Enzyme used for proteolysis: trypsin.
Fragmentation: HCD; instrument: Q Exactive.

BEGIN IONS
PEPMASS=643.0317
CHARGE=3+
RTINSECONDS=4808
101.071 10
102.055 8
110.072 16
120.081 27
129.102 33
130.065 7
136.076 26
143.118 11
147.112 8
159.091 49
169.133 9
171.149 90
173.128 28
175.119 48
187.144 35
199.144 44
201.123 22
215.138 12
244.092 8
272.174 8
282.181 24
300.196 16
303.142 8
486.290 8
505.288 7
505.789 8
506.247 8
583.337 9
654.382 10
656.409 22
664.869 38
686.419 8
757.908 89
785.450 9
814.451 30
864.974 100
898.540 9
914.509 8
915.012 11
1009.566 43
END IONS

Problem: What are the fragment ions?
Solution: Imm-E = 102.055; Imm-Y = 136.076; Imm-W = 159.091; a(2)+ = 171.149; internal VT-CO = 173.128; y(1)+ = 175.119; internal TL-CO = 187.144; b(2)+ = 199.144; internal VT = 201.123; internal TL = 215.138; b(3)-H2O+ = 282.181; y(9)++ = 505.288; y(9)++ isotope = 505.789; internal WYR = 506.247; y(10)++ = 583.337; y(11)++ = 664.869; y(6)+ = 686.419; y(12)++ = 757.908; y(13)++ = 814.451; y(14)++ = 864.974; y(15)++ = 914.509; y(15)++ isotope = 915.012; y(9)+ = 1009.566

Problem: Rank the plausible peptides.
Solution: VVTLWYRPPELLLGDR [99%]